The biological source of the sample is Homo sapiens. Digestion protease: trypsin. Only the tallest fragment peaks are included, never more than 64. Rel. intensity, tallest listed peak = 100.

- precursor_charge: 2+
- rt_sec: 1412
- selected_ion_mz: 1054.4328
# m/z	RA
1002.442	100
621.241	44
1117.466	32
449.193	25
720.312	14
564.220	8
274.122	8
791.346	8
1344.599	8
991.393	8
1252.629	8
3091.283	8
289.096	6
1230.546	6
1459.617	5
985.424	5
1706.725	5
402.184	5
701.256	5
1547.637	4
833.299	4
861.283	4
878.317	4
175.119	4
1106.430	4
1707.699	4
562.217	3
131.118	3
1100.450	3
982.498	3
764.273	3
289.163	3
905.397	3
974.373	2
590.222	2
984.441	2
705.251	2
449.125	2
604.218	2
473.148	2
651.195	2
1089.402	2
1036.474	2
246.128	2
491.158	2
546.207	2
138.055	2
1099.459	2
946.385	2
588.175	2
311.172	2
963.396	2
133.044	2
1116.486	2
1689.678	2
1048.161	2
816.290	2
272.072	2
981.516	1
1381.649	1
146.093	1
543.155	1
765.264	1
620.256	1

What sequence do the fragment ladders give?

Precursor m/z 1054.4328, charge 2+, neutral mass 2106.851 Da.

y series read C-terminus first; origin at water plus a proton (19.018):
y1 175.119: +156.101 = R
y2 289.163: +114.044 = N
y3 449.193: +160.030 = C(+57.02)
y4 564.220: +115.027 = possibly D
y5 621.241: +57.021 = G
y6 720.312: +99.071 = V
y7 791.346: +71.034 = A
y8 905.397: +114.051 = N
y9 1002.442: +97.045 = P
y10 1117.466: +115.024 = D
y11 1230.546: +113.080 = L/I
y12 1344.599: +114.053 = N
y13 1459.617: +115.018 = D
From the last y ion to the whole peptide (MH+): 648.24 = an unassigned stretch

b series read N-terminus first; origin at a proton (1.007):
b2 274.122: +273.115 = a gap consistent with C(+57.02) + L/I, or S + W
b3 402.184: +128.062 = Q
b4 562.217: +160.033 = C(+57.02)
b6 764.273: +202.056 = a gap consistent with D + S
b7 878.317: +114.044 = N
b8 991.393: +113.076 = L/I
b9 1106.430: +115.037 = D

b 562.217 plus y 1459.617 differs from the neutral mass plus two protons by 87.03 = S

So far the sequence reads <gap 273.115>QC(+57.02)SDNLDPNAVG<gap 115.027>C(+57.02)NR, with masses in place of the unread parts. Read L as L or I.

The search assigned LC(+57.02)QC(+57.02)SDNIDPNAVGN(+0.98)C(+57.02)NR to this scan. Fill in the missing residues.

LC(+57.02) weighs 273.115, for the gap of 273.115.
N(+0.98) weighs 115.027, for the gap of 115.027.
Peptide mass: 2106.852 Da (calculated).

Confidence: 99%
Matched peaks:
  175.119 y1 +R
  289.163 y2 +N
  449.193 y3 +C(+57.02)
  564.220 y4 +N(+0.98)
  621.241 y5 +G
  720.312 y6 +V
  791.346 y7 +A
  905.397 y8 +N
  1002.442 y9 +P
  1117.466 y10 +D
  1230.546 y11 +I
  1344.599 y12 +N
  1459.617 y13 +D
  274.122 b2 +LC(+57.02)
  402.184 b3 +Q
  562.217 b4 +C(+57.02)
  764.273 b6 +SD
  878.317 b7 +N
  991.393 b8 +I
  1106.430 b9 +D
  546.207 y4-H2O
  604.218 y5-NH3
  985.424 y9-NH3
  1099.459 y10-H2O
  1100.450 y10-NH3
  1689.678 y15-NH3
  861.283 b7-NH3
  974.373 b8-NH3
  1089.402 b9-NH3
  246.128 a2
  289.096 int(C(+57.02)Q)
  449.125 int(C(+57.02)QC(+57.02))
  491.158 int(QC(+57.02)SD)
  133.044 imm. C(cam)